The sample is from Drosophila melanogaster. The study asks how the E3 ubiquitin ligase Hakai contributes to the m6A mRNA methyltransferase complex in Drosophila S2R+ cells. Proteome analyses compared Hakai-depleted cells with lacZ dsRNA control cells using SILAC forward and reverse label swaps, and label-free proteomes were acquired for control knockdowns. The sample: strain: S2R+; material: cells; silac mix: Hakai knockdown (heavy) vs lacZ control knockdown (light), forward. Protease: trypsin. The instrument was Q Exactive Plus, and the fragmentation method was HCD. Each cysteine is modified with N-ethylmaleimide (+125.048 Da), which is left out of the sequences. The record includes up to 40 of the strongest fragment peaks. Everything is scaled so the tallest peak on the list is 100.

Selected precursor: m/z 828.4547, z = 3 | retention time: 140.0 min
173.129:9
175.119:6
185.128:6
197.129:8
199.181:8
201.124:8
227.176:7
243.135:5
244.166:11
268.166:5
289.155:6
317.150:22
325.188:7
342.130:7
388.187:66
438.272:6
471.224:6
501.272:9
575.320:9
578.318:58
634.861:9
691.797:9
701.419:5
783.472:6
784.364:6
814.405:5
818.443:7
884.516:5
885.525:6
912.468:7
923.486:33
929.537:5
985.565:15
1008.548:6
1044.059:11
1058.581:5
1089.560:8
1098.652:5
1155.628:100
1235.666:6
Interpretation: LSPVAGIPDAVDISAGGMHNLVLTK[+8.0142] [possible]
Neutral mass: 2482.342 Da
Matched peaks: a2 (173.129); b2 (201.124); y18 2+ (923.486); y20 2+ (1008.548); y21 2+ (1044.059); y12 (1235.666)